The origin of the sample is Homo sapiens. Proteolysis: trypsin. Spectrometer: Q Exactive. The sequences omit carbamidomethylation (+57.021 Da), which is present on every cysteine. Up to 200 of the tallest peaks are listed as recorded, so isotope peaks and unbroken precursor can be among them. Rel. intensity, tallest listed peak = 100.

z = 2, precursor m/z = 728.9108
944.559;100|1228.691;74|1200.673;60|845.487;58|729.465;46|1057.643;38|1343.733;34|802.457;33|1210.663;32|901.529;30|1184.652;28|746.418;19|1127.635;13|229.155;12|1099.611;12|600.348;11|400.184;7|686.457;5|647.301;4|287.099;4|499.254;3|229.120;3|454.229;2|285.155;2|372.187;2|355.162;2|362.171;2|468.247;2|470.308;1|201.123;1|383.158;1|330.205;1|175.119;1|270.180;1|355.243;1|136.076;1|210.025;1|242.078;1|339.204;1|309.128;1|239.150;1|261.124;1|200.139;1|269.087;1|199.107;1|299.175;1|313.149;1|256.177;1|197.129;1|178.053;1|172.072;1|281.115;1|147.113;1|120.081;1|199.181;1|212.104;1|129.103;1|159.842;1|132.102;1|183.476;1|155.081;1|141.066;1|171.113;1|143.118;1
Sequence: IDGNLVVRPYTPI
P(correct): 0.99
Theoretical neutral mass: 1455.8086 Da
Precursor mass error: -1.0 ppm
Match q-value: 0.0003
Source protein: NADH-cytochrome b5 reductase 3 (CYB5R3, P00387)
Location: 85-97
Precursor neutral mass: 1455.807 Da
Peptide ends: one end was not made by the enzyme
Order not fixed by the main ion series: G3-N4, R8-Y10
Peaks accounted for:
| m/z | ion |
|---|---|
| 944.559 | y8 |
| 1228.691 | b11 |
| 1200.673 | a11 |
| 845.487 | y7 |
| 1057.643 | y9 |
| 1343.733 | y12 |
| 1210.663 | b11-H2O |
| 746.418 | y6 |
| 1127.635 | b10 |
| 229.155 | y2 |
| 400.184 | b4 |
| 287.099 | internal-DGN |
| 229.120 | b2 |
| 285.155 | internal-GNL |
| 372.187 | a4 |
| 362.171 | internal-PYT |
| 201.123 | a2 |
| 383.158 | b4-NH3 |
| 330.205 | y3 |
| 355.243 | internal-VVR |
| 136.076 | immonium Y |
| 261.124 | internal-PY |
| 199.107 | internal-TP |
| 256.177 | internal-VR |
| 172.072 | internal-GN |
| 132.102 | y1 |
| 171.113 | internal-TP-CO |